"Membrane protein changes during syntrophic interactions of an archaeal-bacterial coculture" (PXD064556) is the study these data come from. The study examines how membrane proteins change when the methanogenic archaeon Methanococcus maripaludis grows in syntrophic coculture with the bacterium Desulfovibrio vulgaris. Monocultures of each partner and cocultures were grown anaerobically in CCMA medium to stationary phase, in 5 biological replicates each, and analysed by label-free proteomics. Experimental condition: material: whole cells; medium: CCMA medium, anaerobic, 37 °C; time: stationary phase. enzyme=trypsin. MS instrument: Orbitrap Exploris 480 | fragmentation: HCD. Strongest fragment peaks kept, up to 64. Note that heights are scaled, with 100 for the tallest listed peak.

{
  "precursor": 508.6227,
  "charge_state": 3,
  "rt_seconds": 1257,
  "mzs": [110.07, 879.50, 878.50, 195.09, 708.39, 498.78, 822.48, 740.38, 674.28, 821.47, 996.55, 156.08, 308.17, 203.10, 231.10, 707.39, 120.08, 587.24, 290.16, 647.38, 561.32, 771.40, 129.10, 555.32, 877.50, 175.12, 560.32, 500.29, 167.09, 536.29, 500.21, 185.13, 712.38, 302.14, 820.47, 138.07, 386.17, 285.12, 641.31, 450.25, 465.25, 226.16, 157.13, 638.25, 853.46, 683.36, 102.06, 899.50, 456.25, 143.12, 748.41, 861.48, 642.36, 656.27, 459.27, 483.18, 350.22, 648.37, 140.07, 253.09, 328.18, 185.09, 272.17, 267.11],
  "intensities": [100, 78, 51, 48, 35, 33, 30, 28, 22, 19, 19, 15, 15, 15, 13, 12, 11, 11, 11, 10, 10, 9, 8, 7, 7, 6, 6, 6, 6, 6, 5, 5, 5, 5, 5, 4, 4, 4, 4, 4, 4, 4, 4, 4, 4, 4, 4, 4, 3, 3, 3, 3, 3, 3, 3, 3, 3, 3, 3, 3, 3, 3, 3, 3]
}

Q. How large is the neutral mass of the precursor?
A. The expression (m/z − 1.00728) × 3 evaluates to 1522.846 Da.

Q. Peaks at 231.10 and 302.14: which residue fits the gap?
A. The separation is 71.04, consistent with alanine (A) at residue mass 71.04.

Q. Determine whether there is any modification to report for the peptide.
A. None to report.

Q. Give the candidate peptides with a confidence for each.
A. TEALLPKEEQIPR (confidence 0.99)

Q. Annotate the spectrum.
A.
immonium E: 102.06
y1+: 175.12
a2+: 203.10
b2+: 231.10
y2+: 272.17
b3+: 302.14
y7++: 450.25
y8++: 498.78
y9++: 555.32
y5+: 642.36
y11++: 647.38
y6+: 771.40
y7+: 899.50
y8+: 996.55
Probable co-eluting peptide: VLHDAFGLSSNTEH (3+, m/z 509.58): y1+ 156.08, y2+ 285.12, b3+ 350.22, y3+ 386.17, y4+ 500.21, b5+ 536.29, y5+ 587.24, y6+ 674.28, b6+ 683.36, b7+ 740.38, b8+ 853.46